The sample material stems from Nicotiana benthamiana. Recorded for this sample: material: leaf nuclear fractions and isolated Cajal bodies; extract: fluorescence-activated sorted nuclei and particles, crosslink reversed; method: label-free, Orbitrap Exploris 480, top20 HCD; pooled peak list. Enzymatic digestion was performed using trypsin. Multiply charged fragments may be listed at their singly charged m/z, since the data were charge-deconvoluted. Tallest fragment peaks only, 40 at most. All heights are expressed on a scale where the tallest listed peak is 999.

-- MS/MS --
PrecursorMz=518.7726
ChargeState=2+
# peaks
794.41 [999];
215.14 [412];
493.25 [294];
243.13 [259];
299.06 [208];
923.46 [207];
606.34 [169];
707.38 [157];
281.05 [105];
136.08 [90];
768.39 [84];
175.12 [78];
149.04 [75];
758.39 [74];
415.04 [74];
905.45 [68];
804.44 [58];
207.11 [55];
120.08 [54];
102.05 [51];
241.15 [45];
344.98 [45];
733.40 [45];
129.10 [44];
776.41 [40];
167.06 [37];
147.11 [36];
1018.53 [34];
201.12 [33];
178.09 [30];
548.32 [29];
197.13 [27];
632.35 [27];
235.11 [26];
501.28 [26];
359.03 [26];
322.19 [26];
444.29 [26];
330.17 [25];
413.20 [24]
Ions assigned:
102.05 imm(E)
120.08 imm(F)
175.12 y1
215.14 a2
243.13 b2
322.19 y2
330.17 b3
413.20 b4-H2O
493.25 y4
606.34 y5
707.38 y6
776.41 y7-H2O
794.41 y7
905.45 y8-H2O
923.46 y8
Rank 1: LESTLGNFR 99%
Modified residues: none
Formula: C45H73N13O15
Precursor error: -4.1 ppm
Explained intensity: 68%
Neutral mass: 1035.531 Da
Residues the ladder does not order: G6-N7